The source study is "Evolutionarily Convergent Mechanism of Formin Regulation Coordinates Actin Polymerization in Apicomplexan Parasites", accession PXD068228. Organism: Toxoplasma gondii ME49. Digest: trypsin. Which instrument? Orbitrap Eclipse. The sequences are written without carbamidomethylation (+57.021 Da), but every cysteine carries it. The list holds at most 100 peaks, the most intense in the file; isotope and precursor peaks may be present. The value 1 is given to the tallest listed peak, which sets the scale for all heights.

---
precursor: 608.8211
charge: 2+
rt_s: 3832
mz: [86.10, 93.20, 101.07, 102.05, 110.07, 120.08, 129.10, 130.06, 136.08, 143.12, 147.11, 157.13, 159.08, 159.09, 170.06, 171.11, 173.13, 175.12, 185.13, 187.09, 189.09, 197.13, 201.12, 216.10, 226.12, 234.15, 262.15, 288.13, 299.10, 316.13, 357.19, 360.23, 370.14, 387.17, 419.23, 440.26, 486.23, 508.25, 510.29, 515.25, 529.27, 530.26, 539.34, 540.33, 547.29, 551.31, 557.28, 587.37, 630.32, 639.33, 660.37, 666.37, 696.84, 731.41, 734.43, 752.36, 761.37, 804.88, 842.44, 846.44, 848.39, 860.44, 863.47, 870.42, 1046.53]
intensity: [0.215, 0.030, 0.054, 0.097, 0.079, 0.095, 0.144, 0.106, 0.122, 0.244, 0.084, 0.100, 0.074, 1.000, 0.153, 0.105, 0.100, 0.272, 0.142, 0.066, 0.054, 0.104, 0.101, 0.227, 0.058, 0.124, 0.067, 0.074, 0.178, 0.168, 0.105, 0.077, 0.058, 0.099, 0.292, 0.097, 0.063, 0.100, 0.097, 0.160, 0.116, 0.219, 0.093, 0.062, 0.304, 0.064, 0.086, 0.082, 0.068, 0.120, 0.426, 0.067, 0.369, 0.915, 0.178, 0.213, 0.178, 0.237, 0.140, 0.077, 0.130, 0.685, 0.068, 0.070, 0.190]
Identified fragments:
y1	147.11
y2	234.15
y4	419.23
y5	547.29
y6	660.37
y7	731.41
y8	860.44
y9	1046.53
b2	171.11
b3	357.19
b4	486.23
b5	557.28
y1-H2O	129.10
y5-H2O	529.27
y5-NH3	530.26
y8-H2O	842.44
y9-NH3^2	515.25
a2	143.12
int AI-CO	157.13
int AI	185.13
int QS	216.10
int WE-CO	288.13
int WE	316.13
int WEA	387.17
L/I immonium	86.10
Q immonium	101.07
E immonium	102.05
W immonium	159.09
Possible peptides: {"GLWEAIQGQSK": "confident"}
Elemental formula: C54H85N15O17 | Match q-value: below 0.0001 | Residues whose order the peaks leave open: G1-L2, G8-Q9